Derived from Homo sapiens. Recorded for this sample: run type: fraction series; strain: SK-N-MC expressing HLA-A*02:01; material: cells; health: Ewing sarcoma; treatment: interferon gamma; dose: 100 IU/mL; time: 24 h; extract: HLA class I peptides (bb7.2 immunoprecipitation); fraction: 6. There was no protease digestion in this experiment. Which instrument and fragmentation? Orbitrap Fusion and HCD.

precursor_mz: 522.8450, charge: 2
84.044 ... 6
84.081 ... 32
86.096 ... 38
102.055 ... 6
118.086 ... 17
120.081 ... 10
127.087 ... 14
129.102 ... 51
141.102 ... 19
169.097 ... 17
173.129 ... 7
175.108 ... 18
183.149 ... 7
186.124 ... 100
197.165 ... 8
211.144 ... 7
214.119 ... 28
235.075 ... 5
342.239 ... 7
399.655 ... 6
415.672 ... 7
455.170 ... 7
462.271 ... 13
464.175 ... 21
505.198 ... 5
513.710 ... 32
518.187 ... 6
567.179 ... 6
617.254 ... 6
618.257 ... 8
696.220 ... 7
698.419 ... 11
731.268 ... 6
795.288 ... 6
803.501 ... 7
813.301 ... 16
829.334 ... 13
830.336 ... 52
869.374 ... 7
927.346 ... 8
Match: KIYGKLPLI
Confidence: 90%
PTMs: none
Mass error: +1.1 ppm
Bonds covered: 3 of 8
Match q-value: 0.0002
Source protein: Intermembrane lipid transfer protein VPS13A (VPS13A, Q96RL7)
Position in protein: 765-773
Organism: Homo sapiens
Fragment annotation: 84.08 = K-NH3 immonium, 86.10 = L/I immonium, 342.24 = y3, 462.27 = b4, 803.50 = y7